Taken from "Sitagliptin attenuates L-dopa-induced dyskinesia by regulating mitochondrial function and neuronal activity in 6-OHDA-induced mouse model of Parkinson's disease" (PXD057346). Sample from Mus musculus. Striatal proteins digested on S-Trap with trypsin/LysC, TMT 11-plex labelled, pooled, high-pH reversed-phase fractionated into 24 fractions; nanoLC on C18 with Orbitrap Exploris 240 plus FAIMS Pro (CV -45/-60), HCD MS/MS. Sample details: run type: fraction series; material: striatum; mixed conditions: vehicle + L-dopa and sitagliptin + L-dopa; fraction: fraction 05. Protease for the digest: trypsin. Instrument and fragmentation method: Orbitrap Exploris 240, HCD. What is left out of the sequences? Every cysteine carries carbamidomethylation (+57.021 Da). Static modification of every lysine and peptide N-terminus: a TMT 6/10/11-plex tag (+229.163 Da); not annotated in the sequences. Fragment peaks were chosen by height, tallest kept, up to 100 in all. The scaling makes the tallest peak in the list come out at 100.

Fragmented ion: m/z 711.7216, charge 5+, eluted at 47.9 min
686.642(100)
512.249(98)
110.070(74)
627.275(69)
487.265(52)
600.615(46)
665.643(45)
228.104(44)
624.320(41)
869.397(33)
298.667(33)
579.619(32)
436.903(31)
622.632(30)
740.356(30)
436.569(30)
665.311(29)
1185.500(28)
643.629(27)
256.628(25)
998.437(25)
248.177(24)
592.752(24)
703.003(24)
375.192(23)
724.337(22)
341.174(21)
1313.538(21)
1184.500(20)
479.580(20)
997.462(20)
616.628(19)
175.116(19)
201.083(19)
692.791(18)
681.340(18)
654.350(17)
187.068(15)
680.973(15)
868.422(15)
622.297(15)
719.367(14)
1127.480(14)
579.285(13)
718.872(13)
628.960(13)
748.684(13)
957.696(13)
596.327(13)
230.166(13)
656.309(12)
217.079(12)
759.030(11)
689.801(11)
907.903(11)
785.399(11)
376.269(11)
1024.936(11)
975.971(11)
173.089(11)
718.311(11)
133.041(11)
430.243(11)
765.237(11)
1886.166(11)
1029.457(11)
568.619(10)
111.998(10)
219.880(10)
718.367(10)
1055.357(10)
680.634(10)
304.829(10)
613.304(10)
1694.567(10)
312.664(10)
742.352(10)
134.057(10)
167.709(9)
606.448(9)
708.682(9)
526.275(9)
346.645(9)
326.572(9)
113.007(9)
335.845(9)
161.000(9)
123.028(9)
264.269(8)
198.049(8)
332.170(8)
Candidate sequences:
- EAGHGPGKDEM(ox)TDEELAEGEEEIDHAER [99%]
Mods: oxidation on M11 | Elemental formula: C140[13C]8H230N38[15N]2O59S | Share of listed intensity explained: 59% | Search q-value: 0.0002 | Species: Mus musculus | Observed mass: 3553.572 Da
Fragment annotation: {"110.07": "imm. H", "173.09": "int(AE-CO)", "175.12": "y1+", "187.07": "int(EG)", "201.08": "int(AE)", "217.08": "int(TD)", "230.17": "whole tag", "256.63": "y4++", "312.66": "b4++", "332.17": "b5-H2O++", "341.17": "b5++", "375.19": "y3+", "430.24": "b2+", "436.57": "b9+++", "436.90": "b9+++ isotope", "479.58": "b10+++", "487.27": "b3+", "512.25": "y4+", "592.75": "y10++", "596.33": "a4+", "600.62": "b13+++", "624.32": "b4+", "627.28": "y5+", "643.63": "b14+++", "654.35": "b9++", "681.34": "b5+", "686.64": "b15+++", "692.79": "y12++", "718.87": "b10++", "724.34": "b16+++", "740.36": "y6+", "869.40": "y7+", "998.44": "y8+", "1029.46": "b15++", "1127.48": "y9+", "1184.50": "y10+", "1185.50": "y10+ isotope", "1313.54": "y11+"}